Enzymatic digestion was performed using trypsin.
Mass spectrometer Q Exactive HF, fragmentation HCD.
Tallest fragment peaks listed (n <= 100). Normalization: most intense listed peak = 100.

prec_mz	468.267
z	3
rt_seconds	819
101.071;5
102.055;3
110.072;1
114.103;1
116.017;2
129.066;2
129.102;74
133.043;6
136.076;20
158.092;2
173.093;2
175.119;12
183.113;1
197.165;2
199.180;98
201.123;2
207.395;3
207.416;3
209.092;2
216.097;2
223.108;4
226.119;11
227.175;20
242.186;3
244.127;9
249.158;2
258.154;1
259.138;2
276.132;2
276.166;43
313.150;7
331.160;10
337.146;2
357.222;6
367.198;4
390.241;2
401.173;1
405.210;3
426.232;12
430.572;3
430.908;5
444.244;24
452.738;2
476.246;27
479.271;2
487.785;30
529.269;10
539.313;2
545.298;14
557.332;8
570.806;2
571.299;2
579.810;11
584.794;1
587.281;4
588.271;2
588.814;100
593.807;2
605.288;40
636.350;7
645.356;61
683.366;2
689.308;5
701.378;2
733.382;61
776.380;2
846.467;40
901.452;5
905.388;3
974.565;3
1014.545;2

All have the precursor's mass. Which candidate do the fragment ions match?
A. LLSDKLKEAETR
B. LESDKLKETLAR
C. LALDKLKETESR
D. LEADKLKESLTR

The answer is A, LLSDKLKEAETR. Compare the matched b and y ions: 15 for A, 2 for B, 2 for C and 4 for D.

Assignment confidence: 0.99
Explained peaks:
175.119 → y1
276.166 → y2
405.210 → y3
476.246 → y4
605.288 → y5
733.382 → y6
367.198 → y6++
846.467 → y7
974.565 → y8
487.785 → y8++
545.298 → y9++
588.814 → y10++
645.356 → y11++
430.572 → y11+++
227.175 → b2
557.332 → b5
158.092 → y1-NH3
258.154 → y2-H2O
259.138 → y2-NH3
587.281 → y5-H2O
479.271 → y8-NH3++
579.810 → y10-H2O++
636.350 → y11-H2O++
539.313 → b5-H2O
199.180 → a2
183.113 → int. LS-H2O
201.123 → int. LS
242.186 → int. KL
244.127 → int. DK
313.150 → int. SDK-H2O
331.160 → int. SDK
444.244 → int. LSDK
102.055 → imm(E)